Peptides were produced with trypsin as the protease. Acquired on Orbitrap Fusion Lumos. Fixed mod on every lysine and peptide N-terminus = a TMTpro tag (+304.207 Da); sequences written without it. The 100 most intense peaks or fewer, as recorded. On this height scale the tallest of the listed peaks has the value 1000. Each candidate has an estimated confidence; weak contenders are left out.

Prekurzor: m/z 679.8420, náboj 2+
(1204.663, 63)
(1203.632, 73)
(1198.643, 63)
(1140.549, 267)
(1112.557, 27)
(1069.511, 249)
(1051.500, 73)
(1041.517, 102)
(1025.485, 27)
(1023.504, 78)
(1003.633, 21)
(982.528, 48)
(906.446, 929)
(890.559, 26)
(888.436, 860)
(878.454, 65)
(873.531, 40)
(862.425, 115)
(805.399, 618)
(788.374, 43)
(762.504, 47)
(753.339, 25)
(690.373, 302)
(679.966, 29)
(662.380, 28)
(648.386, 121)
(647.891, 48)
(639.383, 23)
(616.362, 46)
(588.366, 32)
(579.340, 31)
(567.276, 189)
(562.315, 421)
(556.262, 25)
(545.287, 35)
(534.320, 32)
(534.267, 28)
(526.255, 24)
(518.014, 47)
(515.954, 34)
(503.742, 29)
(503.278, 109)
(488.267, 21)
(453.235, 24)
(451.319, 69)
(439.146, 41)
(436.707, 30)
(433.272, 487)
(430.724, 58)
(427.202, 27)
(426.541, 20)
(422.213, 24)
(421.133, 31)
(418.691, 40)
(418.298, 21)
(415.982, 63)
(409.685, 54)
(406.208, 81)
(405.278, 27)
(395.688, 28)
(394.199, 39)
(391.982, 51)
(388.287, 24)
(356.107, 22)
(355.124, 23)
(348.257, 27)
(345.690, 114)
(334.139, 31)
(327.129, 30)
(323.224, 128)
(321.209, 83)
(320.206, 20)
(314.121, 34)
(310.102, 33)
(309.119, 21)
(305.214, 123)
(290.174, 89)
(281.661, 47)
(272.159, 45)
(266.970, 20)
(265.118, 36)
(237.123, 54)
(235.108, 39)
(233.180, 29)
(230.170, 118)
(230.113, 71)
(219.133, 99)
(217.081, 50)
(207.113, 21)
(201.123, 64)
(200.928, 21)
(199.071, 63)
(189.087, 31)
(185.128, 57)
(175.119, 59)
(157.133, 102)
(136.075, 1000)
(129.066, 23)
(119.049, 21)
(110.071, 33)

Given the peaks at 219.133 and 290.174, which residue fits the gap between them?
The gap amounts to 71.041; the matching residue is alanine (A) at residue mass 71.037.

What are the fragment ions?
136.075 -> immonium Y; 906.446 -> b5; 888.436 -> b5-H2O; 805.399 -> b4; 433.272 -> b1; 562.315 -> b2; 690.373 -> b3; 1140.549 -> b7; 1069.511 -> b6; 305.214 -> intact tag; 157.133 -> internal-AL-CO; 1041.517 -> a6; 219.133 -> y2; 290.174 -> y3; 1051.500 -> b6-H2O; 878.454 -> a5; 201.123 -> y2-H2O; 199.071 -> internal-DT-H2O; 185.128 -> internal-AL; 237.123 -> internal-TY-CO; 217.081 -> internal-DT; 272.159 -> y3-H2O; 788.374 -> b4-NH3; 235.108 -> internal-YA; 265.118 -> internal-TY; 545.287 -> b2-NH3; 534.320 -> a2; 189.087 -> internal-DT-CO; 662.380 -> a3; 405.278 -> a1; 1112.557 -> a7; 453.235 -> y4; 207.113 -> internal-YA-CO

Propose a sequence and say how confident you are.
#1 QEQDTYALS - 99%

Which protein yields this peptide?
Acetyl-CoA acetyltransferase, mitochondrial (Acat1, Q8QZT1), residues 206 to 214.

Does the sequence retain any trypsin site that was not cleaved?
The peptide contains none.